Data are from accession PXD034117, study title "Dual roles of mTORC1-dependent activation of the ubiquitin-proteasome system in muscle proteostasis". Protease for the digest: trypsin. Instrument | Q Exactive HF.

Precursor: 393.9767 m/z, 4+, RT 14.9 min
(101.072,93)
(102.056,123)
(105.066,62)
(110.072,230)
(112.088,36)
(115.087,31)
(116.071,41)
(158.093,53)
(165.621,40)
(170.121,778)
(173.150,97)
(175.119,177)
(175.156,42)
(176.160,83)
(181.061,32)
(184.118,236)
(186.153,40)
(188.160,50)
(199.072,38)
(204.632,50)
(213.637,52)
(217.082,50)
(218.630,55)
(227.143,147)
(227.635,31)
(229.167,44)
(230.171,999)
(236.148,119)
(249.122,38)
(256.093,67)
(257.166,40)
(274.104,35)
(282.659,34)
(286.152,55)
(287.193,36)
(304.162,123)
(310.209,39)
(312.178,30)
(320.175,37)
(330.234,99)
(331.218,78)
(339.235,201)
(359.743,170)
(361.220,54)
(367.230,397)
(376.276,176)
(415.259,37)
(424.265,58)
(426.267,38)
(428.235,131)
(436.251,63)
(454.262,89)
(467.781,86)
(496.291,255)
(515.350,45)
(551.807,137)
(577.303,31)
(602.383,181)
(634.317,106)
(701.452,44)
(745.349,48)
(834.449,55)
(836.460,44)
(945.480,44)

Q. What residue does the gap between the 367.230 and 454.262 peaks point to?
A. The spacing comes out at 87.032. That corresponds to serine (S), residue mass 87.032.

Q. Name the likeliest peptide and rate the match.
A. [+229.1629]-HSQGSEVSRK[+229.1629]
Posterior probability: 90%

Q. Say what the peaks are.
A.
376.276: y1+
310.209: y3++
359.743: y4++
424.265: y5++
467.781: y6++
496.291: y7++
367.230: b1+
184.118: b1++
454.262: b2+
227.635: b2++
320.175: b4++
515.350: y2-NH3+
602.383: y3-NH3+
701.452: y4-NH3+
415.259: y5-H2O++
551.807: y8-NH3++
436.251: b2-H2O+
218.630: b2-H2O++
282.659: b3-H2O++
339.235: a1+
426.267: a2+
256.093: GSE-H2O internal
274.104: GSE internal
101.072: immonium Q
102.056: immonium E
110.072: immonium H
112.088: immonium R-NH3
230.171: tag ion

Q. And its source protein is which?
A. Myomesin-1 (Myom1, Q62234), residues 87 to 96.

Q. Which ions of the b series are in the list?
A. b1, b2 and b4.